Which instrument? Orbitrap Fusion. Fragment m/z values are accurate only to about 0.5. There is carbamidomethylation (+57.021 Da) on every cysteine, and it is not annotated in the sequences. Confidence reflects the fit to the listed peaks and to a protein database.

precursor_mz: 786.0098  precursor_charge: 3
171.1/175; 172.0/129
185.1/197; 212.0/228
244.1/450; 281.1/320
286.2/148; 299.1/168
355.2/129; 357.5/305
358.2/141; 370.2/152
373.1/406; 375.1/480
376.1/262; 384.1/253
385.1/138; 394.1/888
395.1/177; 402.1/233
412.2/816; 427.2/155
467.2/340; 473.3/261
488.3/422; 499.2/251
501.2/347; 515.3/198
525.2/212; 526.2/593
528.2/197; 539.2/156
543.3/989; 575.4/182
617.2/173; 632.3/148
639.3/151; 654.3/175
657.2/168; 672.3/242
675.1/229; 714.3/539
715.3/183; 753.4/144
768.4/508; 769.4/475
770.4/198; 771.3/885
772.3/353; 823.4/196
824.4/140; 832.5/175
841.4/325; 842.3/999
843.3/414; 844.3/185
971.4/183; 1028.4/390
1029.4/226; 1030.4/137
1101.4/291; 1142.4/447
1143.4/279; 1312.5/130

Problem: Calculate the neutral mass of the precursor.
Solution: First m/z − 1.00728, then × 3: 2355.008 Da.

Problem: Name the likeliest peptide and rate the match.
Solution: SGGGTGEEPGSQGLNGEAGPEDSTR(+10.01)
Probability correct: 0.99

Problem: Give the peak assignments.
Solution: 185.1 y1 | 286.2 y2 | 373.1 y3 | 488.3 y4 | 617.2 y5 | 714.3 y6 | 771.3 y7 | 842.3 y8 | 971.4 y9 | 1028.4 y10 | 1142.4 y11 | 1312.5 y13 | 841.4 y17^2 | 675.1 b8 | 1101.4 b13 | 355.2 y3-H2O | 753.4 y7-H2O | 832.5 y17-H2O^2 | 528.2 b7-H2O | 657.2 b8-H2O or y13^2 | 715.3 y6+i | 843.3 y8+i | 1029.4 y10+i | 1143.4 y11+i

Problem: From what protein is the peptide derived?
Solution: Protein phosphatase 1G (PPM1G, O15355), residues 173 to 197.